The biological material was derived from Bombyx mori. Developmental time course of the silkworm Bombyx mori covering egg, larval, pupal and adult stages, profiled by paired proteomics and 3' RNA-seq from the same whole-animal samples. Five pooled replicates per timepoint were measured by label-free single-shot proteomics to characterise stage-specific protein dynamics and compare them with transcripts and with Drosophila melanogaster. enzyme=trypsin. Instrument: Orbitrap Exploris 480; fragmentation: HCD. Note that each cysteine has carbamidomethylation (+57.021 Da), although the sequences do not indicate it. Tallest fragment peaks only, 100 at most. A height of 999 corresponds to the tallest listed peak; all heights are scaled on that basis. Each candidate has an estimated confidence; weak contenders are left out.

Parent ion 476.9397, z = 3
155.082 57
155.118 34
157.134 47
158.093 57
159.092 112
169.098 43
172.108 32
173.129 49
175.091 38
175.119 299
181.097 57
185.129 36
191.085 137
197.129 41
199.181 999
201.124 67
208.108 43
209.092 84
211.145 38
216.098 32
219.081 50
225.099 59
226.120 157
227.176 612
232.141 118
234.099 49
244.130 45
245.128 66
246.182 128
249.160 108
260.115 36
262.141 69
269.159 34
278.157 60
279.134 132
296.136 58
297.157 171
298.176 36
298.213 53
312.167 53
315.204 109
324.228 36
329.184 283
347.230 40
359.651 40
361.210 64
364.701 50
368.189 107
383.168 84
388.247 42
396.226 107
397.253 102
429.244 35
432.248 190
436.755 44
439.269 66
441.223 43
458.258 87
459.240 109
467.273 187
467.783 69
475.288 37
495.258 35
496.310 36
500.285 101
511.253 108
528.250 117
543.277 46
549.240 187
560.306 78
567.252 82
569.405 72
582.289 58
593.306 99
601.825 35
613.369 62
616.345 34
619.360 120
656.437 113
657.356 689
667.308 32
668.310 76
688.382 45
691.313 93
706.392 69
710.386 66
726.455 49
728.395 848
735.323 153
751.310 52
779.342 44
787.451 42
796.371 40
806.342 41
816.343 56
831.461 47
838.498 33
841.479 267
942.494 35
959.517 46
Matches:
1. LIDKQNEIQSLK (confidence 0.90)
Modified residues: none; Elemental formula: C62H109N17O21; Error: -0.8 ppm; Backbone bonds with an ion: 5 of 11; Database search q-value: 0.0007; Measured neutral mass: 1427.797 Da; Residues the ladder does not order: D3-K4, N6-I8, S10-K12
Matched peaks: y3 347.23, y4 475.29, y7 831.46, y8 959.52, y10^2 601.83, b2 227.18, y4-NH3 458.26, y8-NH3 942.49, y10-NH3^2 593.31, a2 199.18
Probably mixed in: ILAPQAVDK [z=2] - y2 262.14, b3 298.21, y3 361.21, y4 432.25, y5 560.31, y6 657.36, y7 728.40, y8 841.48